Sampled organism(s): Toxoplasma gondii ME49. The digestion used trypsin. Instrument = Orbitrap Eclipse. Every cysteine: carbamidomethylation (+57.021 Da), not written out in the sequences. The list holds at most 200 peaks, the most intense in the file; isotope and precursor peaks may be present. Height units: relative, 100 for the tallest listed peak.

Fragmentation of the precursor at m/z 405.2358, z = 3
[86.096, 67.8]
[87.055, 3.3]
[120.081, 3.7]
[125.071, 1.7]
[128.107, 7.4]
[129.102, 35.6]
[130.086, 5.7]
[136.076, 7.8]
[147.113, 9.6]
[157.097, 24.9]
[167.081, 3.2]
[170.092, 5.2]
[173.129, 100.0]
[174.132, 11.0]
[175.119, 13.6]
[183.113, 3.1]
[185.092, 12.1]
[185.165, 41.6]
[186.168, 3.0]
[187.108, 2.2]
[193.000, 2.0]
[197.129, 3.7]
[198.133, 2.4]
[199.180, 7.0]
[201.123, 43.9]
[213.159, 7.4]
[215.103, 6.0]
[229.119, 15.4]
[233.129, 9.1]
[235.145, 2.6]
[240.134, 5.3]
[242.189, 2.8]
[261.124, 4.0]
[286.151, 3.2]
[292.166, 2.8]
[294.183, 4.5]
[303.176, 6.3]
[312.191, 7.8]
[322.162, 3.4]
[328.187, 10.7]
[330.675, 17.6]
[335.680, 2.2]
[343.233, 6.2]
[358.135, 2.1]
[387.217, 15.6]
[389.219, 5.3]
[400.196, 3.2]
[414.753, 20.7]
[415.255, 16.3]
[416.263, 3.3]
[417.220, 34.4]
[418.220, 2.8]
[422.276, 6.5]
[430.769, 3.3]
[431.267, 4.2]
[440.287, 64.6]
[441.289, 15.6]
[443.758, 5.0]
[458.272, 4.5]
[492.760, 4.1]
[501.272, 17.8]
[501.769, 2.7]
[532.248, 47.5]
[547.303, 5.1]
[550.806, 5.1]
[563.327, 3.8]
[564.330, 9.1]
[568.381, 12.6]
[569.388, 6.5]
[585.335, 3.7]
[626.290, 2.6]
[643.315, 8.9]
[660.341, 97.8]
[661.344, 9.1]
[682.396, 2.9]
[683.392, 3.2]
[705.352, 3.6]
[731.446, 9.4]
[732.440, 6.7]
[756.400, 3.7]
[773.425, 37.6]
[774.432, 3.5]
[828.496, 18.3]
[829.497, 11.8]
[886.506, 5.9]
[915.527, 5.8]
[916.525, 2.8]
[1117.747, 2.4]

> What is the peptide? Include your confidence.
LVDLIKDNQR [near certain, 99%]

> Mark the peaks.
86.096 [imm. L/I], 87.055 [imm. N], 175.119 [y1], 185.165 [a2], 186.168 [a2 isotope], 187.108 [internal VD-CO], 213.159 [b2], 215.103 [internal VD], 229.119 [internal DL], 286.151 [y2-NH3], 303.176 [y2], 322.162 [y5-NH3^2+], 328.187 [b3], 330.675 [y5^2+], 358.135 [internal DNQ], 387.217 [y6^2+], 400.196 [y3-NH3], 417.220 [y3], 418.220 [y3 isotope], 443.758 [y7^2+], 492.760 [y8-NH3^2+], 501.272 [y8^2+], 501.769 [y8^2+ isotope], 532.248 [y4], 550.806 [y9^2+], 643.315 [y5-NH3], 660.341 [y5], 661.344 [y5 isotope], 756.400 [y6-NH3], 773.425 [y6], 774.432 [y6 isotope], 886.506 [y7]
Another precursor seems to contribute: SLPSPYKPPVK/3 at m/z 404.90, with 147.113 [y1], 201.123 [b2], 343.233 [y3], 440.287 [y4], 568.381 [y5], 731.446 [y6], 828.496 [y7], 915.527 [y8]